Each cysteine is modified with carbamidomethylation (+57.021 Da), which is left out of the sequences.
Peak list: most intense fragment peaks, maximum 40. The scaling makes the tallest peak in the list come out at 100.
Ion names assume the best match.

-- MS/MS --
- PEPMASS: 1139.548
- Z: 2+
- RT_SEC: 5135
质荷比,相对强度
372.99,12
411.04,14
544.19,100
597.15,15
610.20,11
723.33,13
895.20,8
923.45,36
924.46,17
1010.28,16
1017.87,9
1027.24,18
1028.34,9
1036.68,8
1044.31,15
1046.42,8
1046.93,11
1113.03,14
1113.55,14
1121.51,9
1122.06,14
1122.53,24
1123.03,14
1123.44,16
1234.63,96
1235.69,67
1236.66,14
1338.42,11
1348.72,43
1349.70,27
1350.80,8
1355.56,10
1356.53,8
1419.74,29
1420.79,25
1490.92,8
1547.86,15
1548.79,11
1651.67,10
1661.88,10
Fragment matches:
411.04 → y3
610.20 → y5
723.33 → y6
923.45 → y8
924.46 → y8 isotope
1027.24 → b11-NH3
1028.34 → b11-NH3 isotope
1036.68 → y9
1044.31 → b11
1046.93 → y20++
1234.63 → y11
1235.69 → y11 isotope
1338.42 → b14-NH3
1348.72 → y12
1349.70 → y12 isotope
1355.56 → b14
1356.53 → b14 isotope
1419.74 → y13
1420.79 → y13 isotope
1490.92 → y14
1547.86 → y15
1548.79 → y15 isotope
1651.67 → b17-NH3
1661.88 → y16
What it could be:
* ADDNNSNGAANPTLSILAQYTK: very strong
Modifications: none
Elemental formula: C95H152N28O37
Monoisotopic mass: 2277.0873 Da
Order not fixed by the main ion series: A1-D2, D3-S6, P12-T13, S15-I16, A18-Q19, Y20-K22

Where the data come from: The sample was obtained from Rhizobium cf. leguminosarum. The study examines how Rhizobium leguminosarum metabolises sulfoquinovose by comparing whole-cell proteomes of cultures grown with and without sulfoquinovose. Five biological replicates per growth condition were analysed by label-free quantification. Sample conditions: material: whole cell lysate; treatment: sulfoquinovose. The peptides come from proteins digested with trypsin. Setup: LTQ Orbitrap Elite, CID. The fragment scans are low resolution (about ±0.5 m/z).